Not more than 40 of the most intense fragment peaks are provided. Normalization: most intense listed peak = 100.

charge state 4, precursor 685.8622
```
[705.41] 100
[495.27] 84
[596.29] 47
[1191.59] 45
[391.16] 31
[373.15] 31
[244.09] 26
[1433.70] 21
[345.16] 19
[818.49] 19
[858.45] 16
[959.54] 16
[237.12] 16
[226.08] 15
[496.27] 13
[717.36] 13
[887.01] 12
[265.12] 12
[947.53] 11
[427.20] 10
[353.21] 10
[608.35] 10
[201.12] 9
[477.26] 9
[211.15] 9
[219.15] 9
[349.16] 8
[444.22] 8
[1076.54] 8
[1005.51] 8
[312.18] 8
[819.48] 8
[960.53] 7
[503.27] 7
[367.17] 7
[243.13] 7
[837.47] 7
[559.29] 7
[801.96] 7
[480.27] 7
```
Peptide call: ENFVPAAYRDLAFADLELPLPGGHK
Certainty: strong, 90%
Chemical formula: C127H190N32O36; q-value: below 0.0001; Residues the ladder does not order: E1-N2, V4-L16, P21-K25
Peak labels:
705.41	y7
495.27	y5
391.16	b3
373.15	b3-H2O
244.09	b2
818.49	y8
226.08	b2-H2O
947.53	y9
353.21	y7^2+
608.35	y6
211.15	int LP
349.16	int PGGH
243.13	int LE

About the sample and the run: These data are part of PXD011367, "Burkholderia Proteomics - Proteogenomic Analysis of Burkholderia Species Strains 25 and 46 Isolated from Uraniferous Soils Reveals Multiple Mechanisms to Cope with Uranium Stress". The specimen is from Burkholderia sp. H5.7(2011). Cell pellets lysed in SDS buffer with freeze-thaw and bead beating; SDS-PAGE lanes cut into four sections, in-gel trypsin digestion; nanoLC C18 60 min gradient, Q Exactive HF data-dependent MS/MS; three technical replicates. The sample: strain: SRS-46; genome: SAMN08567954; material: cells; treatment: uranyl nitrate; dose: 1000 µM uranium; time: 1 day; medium: 4 M medium with 0.04% yeast extract. The proteins underwent trypsin digestion.